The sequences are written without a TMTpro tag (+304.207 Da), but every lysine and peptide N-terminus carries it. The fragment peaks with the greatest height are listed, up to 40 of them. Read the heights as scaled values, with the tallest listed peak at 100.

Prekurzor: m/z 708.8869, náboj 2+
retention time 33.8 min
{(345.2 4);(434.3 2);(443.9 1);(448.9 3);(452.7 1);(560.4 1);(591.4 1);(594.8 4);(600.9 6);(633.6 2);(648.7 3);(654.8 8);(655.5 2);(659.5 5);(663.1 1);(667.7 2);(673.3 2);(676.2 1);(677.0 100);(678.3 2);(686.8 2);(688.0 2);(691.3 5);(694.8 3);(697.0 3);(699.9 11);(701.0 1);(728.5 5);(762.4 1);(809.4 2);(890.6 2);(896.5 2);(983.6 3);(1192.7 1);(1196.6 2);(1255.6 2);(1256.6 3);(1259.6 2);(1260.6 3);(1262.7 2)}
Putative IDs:
1. EAQEM[+15.9949]GK (0.90)
Modifications: oxidation on M5; Calculated monoisotopic mass: 1415.7576 Da; Matched intensity: 9%; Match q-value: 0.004; Neutral mass: 1415.759 Da; Order not shown by the fragments: A2-Q3, M5-K7
Peak assignments:
{(345.2 4) = ?;(434.3 2) = ?;(443.9 1) = ?;(448.9 3) = ?;(452.7 1) = ?;(560.4 1) = ?;(591.4 1) = ?;(594.8 4) = ?;(600.9 6) = ?;(633.6 2) = b(3);(648.7 3) = ?;(654.8 8) = ?;(655.5 2) = y(3);(659.5 5) = ?;(663.1 1) = ?;(667.7 2) = ?;(673.3 2) = ?;(676.2 1) = ?;(677.0 100) = ?;(678.3 2) = ?;(686.8 2) = ?;(688.0 2) = ?;(691.3 5) = ?;(694.8 3) = ?;(697.0 3) = ?;(699.9 11) = prec-H2O²⁺;(701.0 1) = ?;(728.5 5) = ?;(762.4 1) = ?;(809.4 2) = ?;(890.6 2) = ?;(896.5 2) = ?;(983.6 3) = y(6);(1192.7 1) = ?;(1196.6 2) = ?;(1255.6 2) = ?;(1256.6 3) = ?;(1259.6 2) = ?;(1260.6 3) = ?;(1262.7 2) = ?}

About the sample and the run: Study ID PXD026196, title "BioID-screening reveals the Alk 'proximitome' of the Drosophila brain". Biological source: Drosophila melanogaster. The sample: material: larval brain; extract: streptavidin pull-down of biotinylated proteins. The digesting enzyme was trypsin. The instrument was Orbitrap Fusion Lumos, and the fragmentation method was CID. Fragment tolerance: 0.5 m/z.